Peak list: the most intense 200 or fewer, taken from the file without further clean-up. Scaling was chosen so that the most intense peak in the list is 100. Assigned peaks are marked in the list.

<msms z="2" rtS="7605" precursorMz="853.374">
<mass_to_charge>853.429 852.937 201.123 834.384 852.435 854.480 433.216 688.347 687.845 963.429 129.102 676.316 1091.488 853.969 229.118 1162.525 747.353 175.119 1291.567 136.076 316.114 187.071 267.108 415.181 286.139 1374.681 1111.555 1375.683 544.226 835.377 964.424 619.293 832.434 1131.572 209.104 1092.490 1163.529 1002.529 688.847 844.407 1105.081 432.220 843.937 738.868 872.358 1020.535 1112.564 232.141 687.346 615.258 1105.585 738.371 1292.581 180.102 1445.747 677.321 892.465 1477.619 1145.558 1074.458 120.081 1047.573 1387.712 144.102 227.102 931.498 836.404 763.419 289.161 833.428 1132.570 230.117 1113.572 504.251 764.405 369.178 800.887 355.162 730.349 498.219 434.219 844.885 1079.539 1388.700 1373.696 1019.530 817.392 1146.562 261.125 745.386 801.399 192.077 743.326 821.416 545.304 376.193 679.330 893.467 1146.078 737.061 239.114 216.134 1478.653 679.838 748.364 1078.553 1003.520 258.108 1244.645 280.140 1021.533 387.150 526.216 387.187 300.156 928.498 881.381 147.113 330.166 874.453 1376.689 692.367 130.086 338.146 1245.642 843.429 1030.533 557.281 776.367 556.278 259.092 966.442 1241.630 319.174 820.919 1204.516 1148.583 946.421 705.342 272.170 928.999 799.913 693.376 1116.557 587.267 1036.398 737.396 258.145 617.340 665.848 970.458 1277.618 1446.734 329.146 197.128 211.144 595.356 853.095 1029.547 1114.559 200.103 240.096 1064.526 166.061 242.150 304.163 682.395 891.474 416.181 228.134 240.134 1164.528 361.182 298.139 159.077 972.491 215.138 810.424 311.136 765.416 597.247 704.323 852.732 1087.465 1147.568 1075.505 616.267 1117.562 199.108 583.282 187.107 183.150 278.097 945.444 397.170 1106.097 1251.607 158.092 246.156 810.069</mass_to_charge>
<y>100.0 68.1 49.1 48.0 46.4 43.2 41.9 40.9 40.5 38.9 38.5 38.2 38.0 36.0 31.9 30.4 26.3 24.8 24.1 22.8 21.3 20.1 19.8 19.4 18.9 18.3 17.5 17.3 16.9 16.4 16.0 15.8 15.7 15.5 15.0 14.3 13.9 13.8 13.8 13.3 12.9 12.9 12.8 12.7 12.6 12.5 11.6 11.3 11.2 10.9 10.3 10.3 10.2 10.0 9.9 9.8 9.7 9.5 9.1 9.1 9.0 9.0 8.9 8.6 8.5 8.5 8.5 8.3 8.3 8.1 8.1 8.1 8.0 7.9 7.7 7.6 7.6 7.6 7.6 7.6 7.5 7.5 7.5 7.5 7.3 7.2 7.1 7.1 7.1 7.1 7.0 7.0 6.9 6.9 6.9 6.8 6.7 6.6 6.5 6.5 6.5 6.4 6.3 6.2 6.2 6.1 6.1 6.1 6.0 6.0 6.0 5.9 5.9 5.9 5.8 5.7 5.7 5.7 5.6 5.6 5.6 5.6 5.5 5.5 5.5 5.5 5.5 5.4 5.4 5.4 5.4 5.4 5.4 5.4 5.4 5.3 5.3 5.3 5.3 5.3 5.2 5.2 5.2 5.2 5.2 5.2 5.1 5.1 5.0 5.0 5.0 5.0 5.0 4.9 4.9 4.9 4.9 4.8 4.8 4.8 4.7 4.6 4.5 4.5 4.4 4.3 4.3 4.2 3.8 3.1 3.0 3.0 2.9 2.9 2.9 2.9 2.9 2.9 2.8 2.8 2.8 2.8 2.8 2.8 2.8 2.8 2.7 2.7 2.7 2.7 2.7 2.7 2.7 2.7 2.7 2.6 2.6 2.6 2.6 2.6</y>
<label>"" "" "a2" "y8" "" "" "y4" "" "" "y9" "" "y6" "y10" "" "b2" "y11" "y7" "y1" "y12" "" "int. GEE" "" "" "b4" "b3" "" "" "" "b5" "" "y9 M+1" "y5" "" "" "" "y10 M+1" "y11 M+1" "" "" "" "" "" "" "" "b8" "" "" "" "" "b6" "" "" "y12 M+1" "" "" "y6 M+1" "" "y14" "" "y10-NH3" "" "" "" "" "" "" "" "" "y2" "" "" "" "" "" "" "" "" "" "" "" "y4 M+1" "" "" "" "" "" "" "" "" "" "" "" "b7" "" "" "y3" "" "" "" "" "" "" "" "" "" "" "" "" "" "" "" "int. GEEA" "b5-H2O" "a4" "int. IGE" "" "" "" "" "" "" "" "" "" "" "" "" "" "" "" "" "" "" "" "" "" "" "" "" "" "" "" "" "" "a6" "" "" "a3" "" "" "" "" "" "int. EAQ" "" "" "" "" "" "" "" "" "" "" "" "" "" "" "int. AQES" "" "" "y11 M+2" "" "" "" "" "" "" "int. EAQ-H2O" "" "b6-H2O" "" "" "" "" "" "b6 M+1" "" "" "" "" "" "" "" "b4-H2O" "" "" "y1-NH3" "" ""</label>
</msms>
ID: DIGEEAQESAGWGSNR - 0.99
Formula: C69H104N22O29; Monoisotopic mass: 1704.7340 Da; Residues the ladder does not order: D1-I2

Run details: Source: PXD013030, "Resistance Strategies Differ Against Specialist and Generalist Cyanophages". Sample conditions: organism: Synechococcus; treatment: cyanophage infection. Digest: trypsin. Instrument: Q Exactive (fragmentation by HCD).